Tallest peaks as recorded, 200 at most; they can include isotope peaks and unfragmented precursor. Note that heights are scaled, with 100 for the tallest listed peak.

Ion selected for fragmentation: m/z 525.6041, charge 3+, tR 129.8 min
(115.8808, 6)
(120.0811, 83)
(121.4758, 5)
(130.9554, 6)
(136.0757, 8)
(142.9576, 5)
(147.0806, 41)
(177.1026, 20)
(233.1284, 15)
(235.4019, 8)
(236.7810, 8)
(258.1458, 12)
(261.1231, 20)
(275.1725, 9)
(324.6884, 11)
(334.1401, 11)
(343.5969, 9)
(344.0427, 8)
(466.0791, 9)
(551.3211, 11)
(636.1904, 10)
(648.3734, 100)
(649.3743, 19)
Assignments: 275.1725 is y2 | 551.3211 is y4 | 648.3734 is y5 | 324.6884 is y5^2 | 258.1458 is y2-NH3 | 177.1026 is a2 | 233.1284 is internal PY-CO | 261.1231 is internal PY | 334.1401 is internal FAD | 120.0811 is Imm-F | 136.0757 is Imm-Y | 649.3743 is y5 13C
Candidate peptides:
#1 GFFADFEIPYLQK | high
Chemical formula: C78H107N15O20
Theoretical neutral mass: 1573.7817 Da
Backbone bonds with an ion: 3 of 12
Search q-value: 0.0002
Source protein: ADP-ribosyl cyclase/cyclic ADP-ribose hydrolase 2 (Bst1, Q64277)
Residues: 197-209
Taxon: Mus musculus
Measured neutral mass: 1573.790 Da
Residues the ladder does not order: G1-I8, Y10-L11, Q12-K13

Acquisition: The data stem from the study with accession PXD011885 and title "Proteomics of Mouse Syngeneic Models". Sample organism: Mus musculus. The sample: strain: RENCA; tumor type: renal cancer; extract: membrane-enriched fraction. Digestion was done with trypsin. Spectra were acquired by HCD fragmentation; the instrument was Q Exactive.